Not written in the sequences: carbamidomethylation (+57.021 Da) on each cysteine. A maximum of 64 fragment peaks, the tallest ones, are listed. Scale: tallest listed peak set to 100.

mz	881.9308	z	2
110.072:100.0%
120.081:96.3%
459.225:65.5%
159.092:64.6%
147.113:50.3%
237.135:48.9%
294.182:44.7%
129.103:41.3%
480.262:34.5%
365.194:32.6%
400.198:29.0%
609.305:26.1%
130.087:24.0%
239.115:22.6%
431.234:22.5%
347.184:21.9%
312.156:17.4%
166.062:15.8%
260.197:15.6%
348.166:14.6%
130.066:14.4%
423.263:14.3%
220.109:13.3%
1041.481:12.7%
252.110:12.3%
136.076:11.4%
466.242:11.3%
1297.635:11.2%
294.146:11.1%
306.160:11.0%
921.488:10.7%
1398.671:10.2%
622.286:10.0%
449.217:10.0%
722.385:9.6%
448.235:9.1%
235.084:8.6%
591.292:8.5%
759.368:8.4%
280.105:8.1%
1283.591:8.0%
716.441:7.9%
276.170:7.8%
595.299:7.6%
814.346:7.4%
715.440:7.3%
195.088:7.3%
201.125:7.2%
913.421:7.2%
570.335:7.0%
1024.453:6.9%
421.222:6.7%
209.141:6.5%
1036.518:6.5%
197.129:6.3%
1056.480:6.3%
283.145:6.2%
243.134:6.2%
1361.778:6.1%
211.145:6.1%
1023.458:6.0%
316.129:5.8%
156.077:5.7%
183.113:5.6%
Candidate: LNHTFNDAQIEWFK
Probability: 99%
Mods: none; Molecular formula: C82H115N21O23; Calculated mass: 1761.8475 Da; Explained intensity: 64%; Cleavages seen: 10 of 13; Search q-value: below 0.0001; Protein match: Aconitate hydratase, mitochondrial (tca-3, Q7S4W0); Position in protein: 757-770; Organism: Neurospora crassa; Measured neutral mass: 1761.847 Da; Order taken from the database: L1-H3, F5-N6
Fragment matches:
H immonium	110.07
F immonium	120.08
y1-18	129.10
y1-17	130.09
y1	147.11
W immonium	159.09
internal HT	239.12
internal IE	243.13
internal NH	252.11
y2-18	276.17
y2	294.18
internal EW	316.13
b3-18	347.18
b3-17	348.17
b3	365.19
b4-18	448.24
b4-17	449.22
b4	466.24
y3	480.26
y4-18	591.29
b5-18	595.30
y4	609.31
y5	722.39
y12-18^2	759.37
b8	913.42
y7	921.49
b9-18	1023.46
b9-17	1024.45
y8	1036.52
b9	1041.48
b11	1283.59
y10	1297.64
y11	1398.67

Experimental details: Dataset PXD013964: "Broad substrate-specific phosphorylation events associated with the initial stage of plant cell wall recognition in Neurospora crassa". The sample was taken from Neurospora crassa. The sample: strain: FGSC 2489; genotype: wild type; medium: Vogel's salts, pre-grown on 2% sucrose; treatment: D-xylose; dose: 2 mM; time: 2 minute. Protease used: trypsin. The peptides were measured on Q Exactive.